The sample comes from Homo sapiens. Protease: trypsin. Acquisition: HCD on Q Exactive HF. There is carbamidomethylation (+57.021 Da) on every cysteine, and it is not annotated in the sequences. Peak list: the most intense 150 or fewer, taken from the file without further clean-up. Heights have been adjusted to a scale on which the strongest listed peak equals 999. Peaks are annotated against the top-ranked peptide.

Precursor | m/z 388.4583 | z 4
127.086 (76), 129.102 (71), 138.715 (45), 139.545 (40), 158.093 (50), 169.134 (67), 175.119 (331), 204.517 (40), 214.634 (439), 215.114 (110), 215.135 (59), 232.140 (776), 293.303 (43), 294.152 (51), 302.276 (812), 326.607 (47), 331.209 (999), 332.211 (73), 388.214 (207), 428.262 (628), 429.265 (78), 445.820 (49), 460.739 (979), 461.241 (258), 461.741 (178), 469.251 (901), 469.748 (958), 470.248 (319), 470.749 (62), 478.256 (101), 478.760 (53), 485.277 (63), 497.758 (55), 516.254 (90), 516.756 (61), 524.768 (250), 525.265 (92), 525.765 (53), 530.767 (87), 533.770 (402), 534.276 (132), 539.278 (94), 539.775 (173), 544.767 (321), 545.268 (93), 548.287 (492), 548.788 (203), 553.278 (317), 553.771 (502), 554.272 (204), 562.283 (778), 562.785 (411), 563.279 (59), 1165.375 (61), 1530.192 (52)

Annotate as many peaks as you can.
  175.119 y(1) +R
  232.140 y(2) +G
  331.209 y(3) +V
  428.262 y(4) +P
  214.634 y(4)++
  548.287 y(11)++
  469.748 b(9)++
  533.770 b(10)++ +Q
  562.283 b(11)++ +G
  158.093 y(1)-NH3
  215.114 y(2)-NH3
  539.278 y(11)-H2O++
  539.775 y(11)-NH3++
  460.739 b(9)-H2O++
  524.768 b(10)-H2O++
  553.278 b(11)-H2O++
  553.771 b(11)-NH3++
  554.272 int(PRGDQ)
  215.135 y(4)++ 13C
  332.211 y(3) 13C
  429.265 y(4) 13C
  461.241 b(9)-H2O++ 13C
  461.741 b(9)-H2O++ 13C2
  470.248 b(9)++ 13C
  470.749 b(9)++ 13C2
  525.265 b(10)-H2O++ 13C
  525.765 b(10)-H2O++ 13C2
  534.276 b(10)++ 13C
  548.788 y(11)++ 13C
  562.785 b(11)++ 13C

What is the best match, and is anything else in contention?
EGLRGPRGDQGPVGR (high, 99%)

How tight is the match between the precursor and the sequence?
We calculate m/z 388.4591, so the error is -2.1 ppm.

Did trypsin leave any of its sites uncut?
Yes: after R4 and R7 (2 in all).

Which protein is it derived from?
Collagen alpha-2(I) chain (COL1A2, P08123), residues 816 to 830.